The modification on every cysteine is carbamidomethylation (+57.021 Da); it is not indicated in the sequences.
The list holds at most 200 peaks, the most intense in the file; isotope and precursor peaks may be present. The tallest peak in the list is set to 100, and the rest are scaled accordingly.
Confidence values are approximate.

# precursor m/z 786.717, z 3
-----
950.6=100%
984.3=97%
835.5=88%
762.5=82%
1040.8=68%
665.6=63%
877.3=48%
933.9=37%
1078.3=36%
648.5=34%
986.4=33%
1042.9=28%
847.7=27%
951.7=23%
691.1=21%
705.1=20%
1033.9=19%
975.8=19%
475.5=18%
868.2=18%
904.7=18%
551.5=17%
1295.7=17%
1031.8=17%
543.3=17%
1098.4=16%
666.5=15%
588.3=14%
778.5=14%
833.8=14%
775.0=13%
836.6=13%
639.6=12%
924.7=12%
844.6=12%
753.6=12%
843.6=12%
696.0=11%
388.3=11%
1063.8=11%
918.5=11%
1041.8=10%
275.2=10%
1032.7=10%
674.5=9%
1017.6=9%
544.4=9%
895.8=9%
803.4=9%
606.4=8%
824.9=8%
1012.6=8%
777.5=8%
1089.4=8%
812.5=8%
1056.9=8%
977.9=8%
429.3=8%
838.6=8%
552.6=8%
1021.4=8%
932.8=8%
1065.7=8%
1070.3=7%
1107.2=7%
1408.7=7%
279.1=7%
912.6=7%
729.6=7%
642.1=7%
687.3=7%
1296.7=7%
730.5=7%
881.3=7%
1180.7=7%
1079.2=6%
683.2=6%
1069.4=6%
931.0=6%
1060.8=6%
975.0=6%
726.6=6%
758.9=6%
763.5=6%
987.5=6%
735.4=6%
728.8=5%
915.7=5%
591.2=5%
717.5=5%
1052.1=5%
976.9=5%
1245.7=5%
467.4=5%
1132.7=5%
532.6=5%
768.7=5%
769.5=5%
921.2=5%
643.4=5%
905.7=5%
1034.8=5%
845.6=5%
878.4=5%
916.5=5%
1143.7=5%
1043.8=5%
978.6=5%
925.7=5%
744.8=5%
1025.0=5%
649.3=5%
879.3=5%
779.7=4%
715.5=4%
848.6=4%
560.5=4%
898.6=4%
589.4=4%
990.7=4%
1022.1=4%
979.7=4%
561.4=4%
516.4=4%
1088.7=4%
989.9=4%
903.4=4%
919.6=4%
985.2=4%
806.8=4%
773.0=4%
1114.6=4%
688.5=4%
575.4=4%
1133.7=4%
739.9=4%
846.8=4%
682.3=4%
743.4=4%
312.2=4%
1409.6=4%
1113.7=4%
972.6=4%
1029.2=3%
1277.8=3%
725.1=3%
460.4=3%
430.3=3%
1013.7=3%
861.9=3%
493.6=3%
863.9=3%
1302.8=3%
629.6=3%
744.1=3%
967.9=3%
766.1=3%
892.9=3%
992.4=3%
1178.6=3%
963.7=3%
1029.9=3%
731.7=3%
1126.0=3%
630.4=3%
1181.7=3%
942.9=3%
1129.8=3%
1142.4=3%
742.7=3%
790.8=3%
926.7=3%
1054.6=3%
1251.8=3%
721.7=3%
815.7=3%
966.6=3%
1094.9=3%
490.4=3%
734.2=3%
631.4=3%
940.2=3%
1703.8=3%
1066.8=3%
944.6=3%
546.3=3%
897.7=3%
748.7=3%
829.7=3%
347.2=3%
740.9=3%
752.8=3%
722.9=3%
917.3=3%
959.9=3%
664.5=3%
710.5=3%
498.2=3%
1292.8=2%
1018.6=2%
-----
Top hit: YDITIEKDSDDLDGLNYLAGK - 99%
Molecular formula: C103H160N24O39
Intensity explained: 56%
Backbone bonds with an ion: 17 of 20
Source protein: Glucose-6-phosphate isomerase (pgi, A6QFH3)
Stretches of unproven order: K7-D8, S9-D10, G20-K21
Fragment matches:
ion	m/z
y3	275.2
y4	388.3
y5	551.5
y6	665.6
y7	778.5
y8	835.5
y9	950.6
y11	1178.6
y13^2	691.1
y15^2	812.5
y16^2	877.3
y17^2	933.9
y18^2	984.3
y19^2	1040.8
y20^2	1098.4
b5	606.4
b6	735.4
b11	1295.7
b11^2	648.5
b12	1408.7
b12^2	705.1
b13^2	762.5
b15^2	847.7
b16^2	904.7
b17^2	986.4
b18^2	1042.9
b19^2	1078.3
y16-18^2	868.2
y17-18^2	924.7
y19-18^2	1031.8
b6-18	717.5
b11-18^2	639.6
b12-18^2	696.0
b13-18^2	753.6
y5+i	552.6
y6+i	666.5
y7+i	779.7
y8+i	836.6
y9+i	951.7
b11+i	1296.7
b12+i	1409.6

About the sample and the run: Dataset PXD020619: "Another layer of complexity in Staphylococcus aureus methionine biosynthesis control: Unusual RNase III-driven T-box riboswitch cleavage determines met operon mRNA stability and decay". The biological material was derived from Staphylococcus aureus subsp. aureus str. Newman. Protein cleavage by trypsin. Ions fragmented via CID. Fragment tolerance: 0.5 m/z.